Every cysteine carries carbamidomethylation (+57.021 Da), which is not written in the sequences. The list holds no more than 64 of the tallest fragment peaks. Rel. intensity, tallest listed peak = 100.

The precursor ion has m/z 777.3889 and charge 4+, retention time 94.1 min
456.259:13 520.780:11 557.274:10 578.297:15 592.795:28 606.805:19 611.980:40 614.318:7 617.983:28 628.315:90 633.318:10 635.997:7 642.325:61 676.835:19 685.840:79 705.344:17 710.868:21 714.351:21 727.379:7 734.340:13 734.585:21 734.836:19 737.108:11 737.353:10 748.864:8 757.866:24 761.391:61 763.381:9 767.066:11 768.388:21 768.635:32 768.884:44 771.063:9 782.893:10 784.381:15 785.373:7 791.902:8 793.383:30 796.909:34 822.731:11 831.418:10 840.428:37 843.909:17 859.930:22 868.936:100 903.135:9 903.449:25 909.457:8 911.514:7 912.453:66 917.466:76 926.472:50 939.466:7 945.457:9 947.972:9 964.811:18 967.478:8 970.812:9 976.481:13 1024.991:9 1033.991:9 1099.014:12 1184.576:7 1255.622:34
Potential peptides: {"TRPIMQLAEDGASGSATNSNNHLVEPQIR": "90%"}
Molecular formula: C128H212N42O46S
Monoisotopic mass: 3105.5262 Da
Mass error: +0.1 ppm
Bond coverage: 10 of 28
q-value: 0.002
Species: Mus musculus
Peak identities:
m/z 456.259: b8 2+
m/z 520.780: b9 2+
m/z 578.297: b10 2+
m/z 606.805: b11 2+
m/z 633.318: b12-H2O 2+
m/z 642.325: b12 2+
m/z 676.835: b13-H2O 2+
m/z 685.840: b13 2+
m/z 705.344: b14-H2O 2+
m/z 710.868: y12 2+
m/z 714.351: b14 2+
m/z 748.864: b15-H2O 2+
m/z 757.866: b15 2+
m/z 761.391: y13 2+
m/z 784.381: b16-H2O 2+
m/z 793.383: b16 2+
m/z 796.909: y14 2+
m/z 831.418: y15-H2O 2+
m/z 840.428: y15 2+
m/z 843.909: b17 2+
m/z 859.930: y16-H2O 2+
m/z 868.936: y16 2+
m/z 903.449: y17-H2O 2+
m/z 911.514: b8
m/z 912.453: y17 2+
m/z 939.466: y18-NH3 2+
m/z 947.972: y18 2+
m/z 967.478: y19-H2O 2+
m/z 976.481: y19 2+
m/z 1024.991: y20-H2O 2+
m/z 1033.991: y20 2+

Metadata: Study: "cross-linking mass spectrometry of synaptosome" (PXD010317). The material is from Mus musculus. Recorded for this sample: run type: fraction series; strain: C57BL/6; material: hippocampus; extract: synaptosome fraction; treatment: DSSO cross-linking; fraction: SCX fraction 17. Proteolysis: trypsin. The spectra come from LTQ Orbitrap Elite, and fragmentation was by CID.